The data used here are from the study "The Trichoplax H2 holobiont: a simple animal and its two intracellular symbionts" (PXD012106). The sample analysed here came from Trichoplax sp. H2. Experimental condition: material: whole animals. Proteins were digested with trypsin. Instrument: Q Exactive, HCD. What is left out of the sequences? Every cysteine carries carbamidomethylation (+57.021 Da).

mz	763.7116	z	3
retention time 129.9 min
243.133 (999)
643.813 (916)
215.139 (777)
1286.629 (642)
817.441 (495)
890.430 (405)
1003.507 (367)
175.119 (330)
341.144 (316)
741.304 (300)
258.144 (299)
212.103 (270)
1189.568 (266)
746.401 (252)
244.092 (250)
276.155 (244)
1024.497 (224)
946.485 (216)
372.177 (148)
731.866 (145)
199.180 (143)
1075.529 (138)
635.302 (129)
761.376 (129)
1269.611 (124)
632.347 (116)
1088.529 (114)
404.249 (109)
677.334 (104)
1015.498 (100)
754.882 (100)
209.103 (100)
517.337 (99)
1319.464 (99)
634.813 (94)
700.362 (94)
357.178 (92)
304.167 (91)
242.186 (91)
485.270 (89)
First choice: IEEFKDQLPNEEANDLKEK (prob. 99%)
Mods: none
Calculated mass: 2288.1172 Da
Precursor mass error: -1.9 ppm
From protein: Uncharacterized protein (TRIADDRAFT_64372, B3SBY2)
Precursor neutral mass: 2288.113 Da
Residues the ladder does not order: F4-Q7, N14-D15, E18-K19
Interpreted peaks: 243.133 [b2]; 643.813 [y11(2+)]; 215.139 [a2]; 1286.629 [y11]; 817.441 [y7]; 890.430 [b7]; 1003.507 [b8]; 341.144 [int. PNE]; 258.144 [y2-18]; 212.103 [int. PN]; 1189.568 [y10]; 746.401 [y6]; 244.092 [int. DQ]; 276.155 [y2]; 946.485 [y8]; 372.177 [b3]; 1075.529 [y9]; 635.302 [y11-17(2+)]; 1269.611 [y11-17]; 1088.529 [y18(2+)]; 404.249 [y3]; 1015.498 [y17-17(2+)]; 517.337 [y4]; 634.813 [y11-18(2+)]; 700.362 [y12(2+)]; 357.178 [int. DQL]; 242.186 [int. LK]; 485.270 [int. KDQL]